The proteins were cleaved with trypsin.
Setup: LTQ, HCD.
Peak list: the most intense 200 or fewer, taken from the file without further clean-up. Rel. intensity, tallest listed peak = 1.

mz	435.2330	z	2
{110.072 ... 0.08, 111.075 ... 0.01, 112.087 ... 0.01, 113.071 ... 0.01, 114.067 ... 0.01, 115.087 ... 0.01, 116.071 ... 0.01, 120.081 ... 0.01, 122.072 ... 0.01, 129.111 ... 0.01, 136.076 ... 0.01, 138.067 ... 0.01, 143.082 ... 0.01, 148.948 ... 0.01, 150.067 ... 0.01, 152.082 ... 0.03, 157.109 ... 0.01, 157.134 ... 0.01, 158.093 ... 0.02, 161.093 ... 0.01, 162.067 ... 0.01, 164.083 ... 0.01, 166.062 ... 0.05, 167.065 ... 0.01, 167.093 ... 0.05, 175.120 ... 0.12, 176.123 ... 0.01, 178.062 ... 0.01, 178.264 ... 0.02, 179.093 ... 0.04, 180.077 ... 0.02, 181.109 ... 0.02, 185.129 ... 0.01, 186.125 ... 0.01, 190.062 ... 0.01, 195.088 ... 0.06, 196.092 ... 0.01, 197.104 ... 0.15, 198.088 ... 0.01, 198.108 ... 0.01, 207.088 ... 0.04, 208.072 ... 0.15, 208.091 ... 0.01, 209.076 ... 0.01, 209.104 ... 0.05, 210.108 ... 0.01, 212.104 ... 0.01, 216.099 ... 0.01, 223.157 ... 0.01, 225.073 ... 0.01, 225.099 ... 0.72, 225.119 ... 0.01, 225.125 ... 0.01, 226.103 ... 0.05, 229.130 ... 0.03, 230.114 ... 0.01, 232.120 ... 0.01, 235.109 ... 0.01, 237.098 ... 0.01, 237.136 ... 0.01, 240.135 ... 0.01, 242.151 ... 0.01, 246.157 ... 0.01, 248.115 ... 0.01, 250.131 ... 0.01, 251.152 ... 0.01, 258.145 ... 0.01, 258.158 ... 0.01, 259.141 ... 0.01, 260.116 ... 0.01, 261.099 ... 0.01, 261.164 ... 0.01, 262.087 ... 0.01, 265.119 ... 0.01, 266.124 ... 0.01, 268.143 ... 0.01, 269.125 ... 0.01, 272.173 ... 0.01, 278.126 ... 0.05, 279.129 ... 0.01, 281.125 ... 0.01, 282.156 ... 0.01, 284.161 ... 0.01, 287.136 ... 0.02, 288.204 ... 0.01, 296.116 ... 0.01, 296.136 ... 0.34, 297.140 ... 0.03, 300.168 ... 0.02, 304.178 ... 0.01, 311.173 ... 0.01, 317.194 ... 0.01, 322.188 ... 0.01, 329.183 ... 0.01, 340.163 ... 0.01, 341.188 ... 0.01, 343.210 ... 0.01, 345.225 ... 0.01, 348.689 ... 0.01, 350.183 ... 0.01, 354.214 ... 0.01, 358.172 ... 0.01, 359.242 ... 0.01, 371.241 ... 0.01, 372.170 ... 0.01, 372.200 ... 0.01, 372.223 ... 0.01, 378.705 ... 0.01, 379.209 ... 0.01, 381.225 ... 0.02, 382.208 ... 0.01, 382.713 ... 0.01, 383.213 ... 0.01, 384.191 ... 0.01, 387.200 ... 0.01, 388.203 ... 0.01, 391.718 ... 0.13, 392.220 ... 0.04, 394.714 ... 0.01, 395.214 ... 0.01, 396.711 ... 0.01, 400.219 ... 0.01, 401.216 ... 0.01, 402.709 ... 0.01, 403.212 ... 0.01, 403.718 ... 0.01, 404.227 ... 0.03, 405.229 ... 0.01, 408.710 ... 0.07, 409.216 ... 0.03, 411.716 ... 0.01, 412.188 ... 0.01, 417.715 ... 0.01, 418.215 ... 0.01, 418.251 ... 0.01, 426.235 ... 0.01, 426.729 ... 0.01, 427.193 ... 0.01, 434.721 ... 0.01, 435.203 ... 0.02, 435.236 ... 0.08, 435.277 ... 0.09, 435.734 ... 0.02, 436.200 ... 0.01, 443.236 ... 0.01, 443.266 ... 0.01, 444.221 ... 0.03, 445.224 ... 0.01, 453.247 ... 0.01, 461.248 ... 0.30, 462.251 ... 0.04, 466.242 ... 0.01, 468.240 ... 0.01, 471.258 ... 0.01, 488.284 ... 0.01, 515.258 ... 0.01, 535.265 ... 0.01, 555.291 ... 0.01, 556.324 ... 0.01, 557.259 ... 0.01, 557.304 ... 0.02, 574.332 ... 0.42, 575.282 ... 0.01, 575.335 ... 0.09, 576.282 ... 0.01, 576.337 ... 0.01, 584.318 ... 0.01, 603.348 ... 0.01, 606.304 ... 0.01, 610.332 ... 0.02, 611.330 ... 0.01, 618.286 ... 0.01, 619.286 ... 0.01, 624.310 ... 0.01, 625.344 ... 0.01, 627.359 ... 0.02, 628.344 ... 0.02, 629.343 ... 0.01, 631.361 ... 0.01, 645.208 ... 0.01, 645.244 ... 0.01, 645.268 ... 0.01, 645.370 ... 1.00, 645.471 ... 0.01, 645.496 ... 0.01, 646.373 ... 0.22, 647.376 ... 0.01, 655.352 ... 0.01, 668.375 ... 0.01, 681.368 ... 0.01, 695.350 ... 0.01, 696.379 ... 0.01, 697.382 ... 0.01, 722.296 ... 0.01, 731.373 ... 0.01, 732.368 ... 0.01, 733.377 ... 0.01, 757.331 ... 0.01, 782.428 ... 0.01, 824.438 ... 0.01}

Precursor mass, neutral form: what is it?
868.451 Da, from (m/z − 1.00728) × 2.

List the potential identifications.
SHAIGSAAR
Est. probability: 99%

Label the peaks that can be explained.
- y1, 175.12
- y2, 246.16
- y3, 317.19
- y4, 404.23
- y5, 461.25
- y6, 574.33
- y7, 645.37
- y8, 782.43
- y8^2, 391.72
- b2, 225.10
- b3, 296.14
- b5, 466.24
- b7, 624.31
- b8, 695.35
- y1-H2O, 157.11
- y1-NH3, 158.09
- y2-NH3, 229.13
- y3-NH3, 300.17
- y4-NH3, 387.20
- y5-H2O, 443.24
- y5-NH3, 444.22
- y6-H2O, 556.32
- y6-NH3, 557.30
- y7-H2O, 627.36
- y7-NH3, 628.34
- y8-H2O^2, 382.71
- b2-H2O, 207.09
- b3-H2O, 278.13
- b6-H2O, 535.27
- b7-H2O, 606.30
- a2, 197.10
- a3, 268.14
- p^2, 435.24
- int AA-CO, 115.09
- int AA, 143.08
- int AI-CO, 157.13
- int HA-CO, 181.11
- int AI, 185.13
- int GSA-H2O, 198.09
- int HA, 209.10
- int SAA-H2O, 212.10
- int GSA, 216.10
- int SAA, 230.11
- int IGS-H2O, 240.14
- int AIG, 242.15
- int IGS, 258.15
- int GSAA, 287.14
- int HAI, 322.19
- int AIGS, 329.18
- int HAIG, 379.21
- immonium H, 110.07
- immonium R-NH3, 112.09
- immonium H+i, 111.08
- y1+i, 176.12
- a2+i, 198.11
- b2-H2O+i, 208.09
- int HA+i, 210.11
- b2+i, 226.10
- b3-H2O+i, 279.13
- b3+i, 297.14
- y8-H2O^2+i, 383.21
- y4-NH3+i, 388.20
- y8^2+i, 392.22
- y4+i, 405.23
- p^2+i, 435.73
- y5-NH3+i, 445.22
- y5+i, 462.25
- y6+i, 575.34
- y6+2i, 576.34
- y7-NH3+i, 629.34
- y7+i, 646.37
- y7+2i, 647.38